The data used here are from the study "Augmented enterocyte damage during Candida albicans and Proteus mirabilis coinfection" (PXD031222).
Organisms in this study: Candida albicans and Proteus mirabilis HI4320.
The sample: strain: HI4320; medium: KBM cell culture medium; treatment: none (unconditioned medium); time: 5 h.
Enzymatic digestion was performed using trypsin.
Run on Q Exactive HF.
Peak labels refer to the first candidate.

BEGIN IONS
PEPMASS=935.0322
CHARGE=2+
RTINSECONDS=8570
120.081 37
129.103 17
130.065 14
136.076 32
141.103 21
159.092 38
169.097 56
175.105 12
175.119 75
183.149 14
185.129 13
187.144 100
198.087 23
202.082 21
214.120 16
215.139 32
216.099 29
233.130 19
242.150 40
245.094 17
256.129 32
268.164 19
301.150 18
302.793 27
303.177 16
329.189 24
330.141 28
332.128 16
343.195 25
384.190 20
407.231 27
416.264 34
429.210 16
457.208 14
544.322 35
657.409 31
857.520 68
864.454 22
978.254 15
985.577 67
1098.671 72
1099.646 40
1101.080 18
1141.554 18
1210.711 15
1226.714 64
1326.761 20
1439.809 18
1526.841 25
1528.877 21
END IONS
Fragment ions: [(175.119, "y1+"), (303.177, "y2+"), (416.264, "y3+"), (544.322, "y4+"), (657.409, "y5+"), (857.520, "y7+"), (985.577, "y8+"), (1098.671, "y9+"), (1226.714, "y10+"), (1439.809, "y12+"), (1526.841, "y13+"), (215.139, "b2+"), (343.195, "b3+"), (187.144, "a2+"), (198.087, "internal-QS-H2O"), (202.082, "internal-SN"), (214.120, "internal-NV"), (216.099, "internal-QS"), (242.150, "internal-LQ"), (301.150, "internal-SNV"), (330.141, "internal-QSN"), (429.210, "internal-QSNV")]
Peptide call: TLQSNVQLQSLLQLQR
P(correct): 0.99
Calculated monoisotopic mass: 1868.0480 Da | Matched intensity: 57% | Bond coverage: 12 of 15 | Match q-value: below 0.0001 | Measured neutral mass: 1868.050 Da